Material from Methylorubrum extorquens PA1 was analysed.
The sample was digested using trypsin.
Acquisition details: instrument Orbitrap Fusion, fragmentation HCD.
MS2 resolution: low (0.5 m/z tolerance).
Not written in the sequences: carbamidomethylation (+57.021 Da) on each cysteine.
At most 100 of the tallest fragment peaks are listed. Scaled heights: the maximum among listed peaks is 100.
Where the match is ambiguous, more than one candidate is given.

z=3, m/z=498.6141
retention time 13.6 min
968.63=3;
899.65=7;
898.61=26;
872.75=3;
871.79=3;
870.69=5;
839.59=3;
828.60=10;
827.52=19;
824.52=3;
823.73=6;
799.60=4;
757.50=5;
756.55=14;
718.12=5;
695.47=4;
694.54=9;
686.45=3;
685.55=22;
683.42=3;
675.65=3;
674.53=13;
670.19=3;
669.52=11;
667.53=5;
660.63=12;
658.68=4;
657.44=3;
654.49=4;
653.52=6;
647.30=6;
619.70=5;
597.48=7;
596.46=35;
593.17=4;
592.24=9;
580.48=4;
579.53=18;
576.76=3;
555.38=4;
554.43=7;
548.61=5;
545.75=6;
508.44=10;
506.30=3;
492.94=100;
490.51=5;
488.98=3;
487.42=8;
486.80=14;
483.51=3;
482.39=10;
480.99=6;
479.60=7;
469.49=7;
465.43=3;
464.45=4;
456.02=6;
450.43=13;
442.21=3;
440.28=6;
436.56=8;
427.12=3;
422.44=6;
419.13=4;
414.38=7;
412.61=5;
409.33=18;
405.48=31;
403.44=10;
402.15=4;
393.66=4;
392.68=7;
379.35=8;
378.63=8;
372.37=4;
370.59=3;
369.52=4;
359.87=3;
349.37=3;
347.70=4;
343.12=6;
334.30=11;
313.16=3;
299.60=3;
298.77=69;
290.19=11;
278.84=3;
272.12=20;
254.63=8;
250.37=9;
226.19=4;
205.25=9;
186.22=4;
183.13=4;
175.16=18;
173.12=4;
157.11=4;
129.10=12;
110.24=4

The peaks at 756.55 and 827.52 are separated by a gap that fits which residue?
The separation is 70.97, consistent with alanine (A) at residue mass 71.04.

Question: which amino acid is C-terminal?
Arginine (R)

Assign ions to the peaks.
175.16 y1, 250.37 y4^2, 298.77 y5^2, 334.30 y6^2 or b6-H2O^2, 378.63 b7^2, 405.48 y8^2, 409.33 y12^3, 482.39 y4-NH3, 483.51 y4-NH3 isotope, 492.94 precursor-H2O^3, 579.53 y5-NH3, 580.48 y5-NH3 isotope, 596.46 y5, 597.48 y5 isotope, 660.63 b13^2 or y13-H2O^2, 667.53 y6, 669.52 y13^2, 685.55 b6, 686.45 b6 isotope, 756.55 b7, 757.50 b7 isotope, 827.52 b8, 828.60 b8 isotope, 898.61 b9, 899.65 b9 isotope

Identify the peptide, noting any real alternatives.
RLQASEAAAPPARR, probability 0.99

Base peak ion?
m/z 492.94 = precursor-H2O^3; the whole peptide after loss of water.

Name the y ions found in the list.
y1, y4, y5, y6, y8, y12 and y13.